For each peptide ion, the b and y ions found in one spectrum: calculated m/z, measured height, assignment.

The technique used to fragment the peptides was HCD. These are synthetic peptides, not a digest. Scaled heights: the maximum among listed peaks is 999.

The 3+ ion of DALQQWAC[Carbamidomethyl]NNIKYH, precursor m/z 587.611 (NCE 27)
156.077 999 y_1
187.071 558 b_2
300.155 411 b_3
319.140 235 y_2
428.214 118 b_4
447.235 176 y_3
474.721 206 y_7++
510.240 500 y_8++
556.273 88 b_5
603.280 823 y_9++
667.309 793 y_10++
674.362 59 y_5
731.338 588 y_11++
787.880 294 y_12++
948.436 118 y_7
1019.473 147 y_8
1205.552 59 y_9

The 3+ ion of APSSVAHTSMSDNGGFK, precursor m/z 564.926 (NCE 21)
147.113 28 y_1
169.097 194 b_2
256.129 42 b_3
325.666 28 b_7++
376.190 28 b_8++
419.706 42 b_9++
442.230 14 b_5
485.227 28 b_10++
522.227 14 y_10++
586.256 28 b_12++
590.756 28 y_11++
626.275 97 y_12++
637.294 28 y_6
675.809 55 y_13++
719.325 139 y_14++
724.326 83 y_7
762.841 999 y_15++
811.367 153 y_16++
855.367 55 y_8
942.399 55 y_9

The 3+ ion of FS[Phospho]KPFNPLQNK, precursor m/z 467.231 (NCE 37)
131.081 10 y_2++
147.113 230 y_1
261.156 519 y_2
300.179 360 y_5++
315.074 20 b_2
389.214 350 y_3
479.261 50 y_8++
502.298 480 y_4
599.351 999 y_5
713.394 120 y_6
860.462 90 y_7
957.515 180 y_8

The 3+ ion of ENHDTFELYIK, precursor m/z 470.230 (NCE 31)
147.113 606 y_1
212.134 22 y_3++
260.197 707 y_2
268.676 56 y_4++
381.152 79 b_3
406.731 22 y_6++
423.260 853 y_3
437.172 11 b_7++
496.179 236 b_4
536.344 999 y_4
597.226 483 b_5
665.387 876 y_5
744.295 236 b_6
812.455 112 y_6
873.337 168 b_7
986.421 22 b_8

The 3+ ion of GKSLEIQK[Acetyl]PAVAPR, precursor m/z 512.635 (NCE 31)
175.119 20 y_1
186.124 40 b_2
272.172 30 y_2
305.687 210 y_6++
343.209 80 y_3
386.240 10 b_4
390.740 40 y_7++
442.277 160 y_4
454.769 20 y_8++
463.769 50 b_8++
513.314 130 y_5
515.282 60 b_5
610.367 999 y_6
628.366 80 b_6
756.425 90 b_7
780.473 60 y_7
908.531 20 y_8
926.531 50 b_8

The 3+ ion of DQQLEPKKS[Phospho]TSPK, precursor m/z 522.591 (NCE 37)
147.113 170 y_1
244.093 799 b_2
244.166 999 y_2
331.198 160 y_3
364.173 40 y_6++
372.151 230 b_3
432.245 230 y_4
476.747 789 y_8++
485.235 60 b_4
541.268 30 y_9++
597.810 120 y_10++
599.244 90 y_5
661.839 30 y_11++
727.339 80 y_6
952.486 270 y_8

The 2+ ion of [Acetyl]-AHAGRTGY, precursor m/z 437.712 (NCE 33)
182.081 50 y_1
239.103 30 y_2
251.114 350 b_2
268.140 50 b_5++
322.151 50 b_3
340.150 30 y_3
347.175 50 b_7++
381.188 579 y_7++
496.251 20 y_4
535.274 10 b_5
553.273 410 y_5
624.310 999 y_6
761.369 50 y_7

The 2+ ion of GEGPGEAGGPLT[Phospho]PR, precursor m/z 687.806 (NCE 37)
175.119 140 y_1
187.071 100 b_2
244.093 50 b_3
272.172 999 y_2
341.146 120 b_4
398.167 20 b_5
453.186 20 y_3
566.270 20 y_4
598.247 10 b_7
655.268 10 b_8
663.323 50 y_5
720.344 40 y_6
777.365 120 y_7
848.403 110 y_8
977.445 10 y_9
1034.467 50 y_10

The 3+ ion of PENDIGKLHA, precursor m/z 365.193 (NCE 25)
227.114 160 y_2
234.650 10 y_4++
263.161 120 y_5++
319.703 440 y_6++
340.198 140 y_3
341.146 110 b_3
377.216 30 y_7++
434.232 130 b_8++
456.173 999 b_4
468.293 80 y_4
498.759 250 y_9++
502.762 80 b_9++
525.314 719 y_5
569.257 20 b_5
638.398 40 y_6
753.425 30 y_7

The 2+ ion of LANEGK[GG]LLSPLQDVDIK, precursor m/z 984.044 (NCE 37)
147.113 330 y_1
185.128 220 b_2
260.197 529 y_2
299.171 290 b_3
375.224 300 y_3
428.214 140 b_4
474.292 310 y_4
485.235 110 b_5
589.319 390 y_5
717.378 240 y_6
727.373 220 b_6
830.462 90 y_7
840.457 180 b_7
927.515 999 y_8
953.541 70 b_8
1014.547 729 y_9
1040.573 70 b_9
1127.631 500 y_10
1240.715 350 y_11
1482.853 50 y_12
1539.874 50 y_13

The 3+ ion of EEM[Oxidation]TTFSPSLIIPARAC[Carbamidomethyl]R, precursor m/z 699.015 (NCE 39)
175.119 659 y_1
259.092 100 b_2
365.693 200 y_6++
406.128 50 b_3
406.187 80 y_3
422.235 100 y_7++
478.777 120 y_8++
535.319 70 y_9++
578.835 100 y_10++
627.361 999 y_11++
670.877 999 y_12++
730.378 280 y_6
744.411 749 y_13++
794.935 380 y_14++
843.462 180 y_7
845.459 280 y_15++
918.977 70 y_16++
1156.662 120 y_10
1253.715 80 y_11

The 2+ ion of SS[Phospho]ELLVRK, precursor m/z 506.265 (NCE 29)
147.113 110 y_1
255.038 30 b_2
303.214 240 y_2
314.729 70 y_5++
379.250 80 y_6++
384.080 20 b_3
402.282 579 y_3
497.164 20 b_4
515.366 999 y_4
628.450 779 y_5
757.493 120 y_6

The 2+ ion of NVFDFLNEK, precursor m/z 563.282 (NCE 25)
214.119 420 b_2
361.187 60 b_3
390.198 50 y_3
456.727 30 y_7++
476.214 10 b_4
503.282 40 y_4
506.261 20 y_8++
650.351 90 y_5
765.378 190 y_6
912.446 999 y_7

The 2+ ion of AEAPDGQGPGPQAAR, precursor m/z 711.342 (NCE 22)
175.119 30 y_1
201.087 50 b_2
246.156 40 y_2
272.124 80 b_3
317.193 30 y_3
484.204 30 b_5
541.225 20 b_6
542.305 20 y_5
575.784 999 y_12++
611.302 549 y_13++
669.284 140 b_7
675.823 10 y_14++
696.379 120 y_7
726.305 60 b_8
753.400 210 y_8
880.380 10 b_10
881.459 20 y_9
938.480 50 y_10
1053.507 20 y_11
1105.491 20 b_12
1150.560 90 y_12
1176.528 20 b_13
1221.597 10 y_13
1247.565 20 b_14